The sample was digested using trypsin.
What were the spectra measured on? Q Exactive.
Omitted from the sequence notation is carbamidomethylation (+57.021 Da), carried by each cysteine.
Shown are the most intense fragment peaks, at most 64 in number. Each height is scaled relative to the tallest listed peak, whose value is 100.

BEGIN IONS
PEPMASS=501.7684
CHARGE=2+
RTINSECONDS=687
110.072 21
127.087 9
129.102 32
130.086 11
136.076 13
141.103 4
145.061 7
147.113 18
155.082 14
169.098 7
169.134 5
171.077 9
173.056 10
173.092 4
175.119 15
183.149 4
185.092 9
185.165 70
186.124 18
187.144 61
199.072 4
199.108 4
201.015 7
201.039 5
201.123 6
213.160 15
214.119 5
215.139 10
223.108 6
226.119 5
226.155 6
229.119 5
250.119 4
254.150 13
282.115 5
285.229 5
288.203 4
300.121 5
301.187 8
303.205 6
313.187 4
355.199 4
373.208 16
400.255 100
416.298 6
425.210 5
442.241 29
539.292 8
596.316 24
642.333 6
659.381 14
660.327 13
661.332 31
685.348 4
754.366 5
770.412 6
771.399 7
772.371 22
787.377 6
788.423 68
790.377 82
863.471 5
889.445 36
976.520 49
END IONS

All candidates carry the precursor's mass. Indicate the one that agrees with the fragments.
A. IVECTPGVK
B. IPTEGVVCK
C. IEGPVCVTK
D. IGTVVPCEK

A; IVECTPGVK. Looking at matched b and y ions, we get 7 for A, 2 for B, 2 for C and 2 for D.

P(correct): 0.99
Annotation: 129.102 = y1-18, 130.086 = y1-17, 147.113 = y1, 185.165 = a2, 213.160 = b2, 254.150 = internal PGV, 303.205 = y3, 355.199 = internal TPGV, 400.255 = y4, 661.332 = y6, 772.371 = y7-18, 790.377 = y7, 889.445 = y8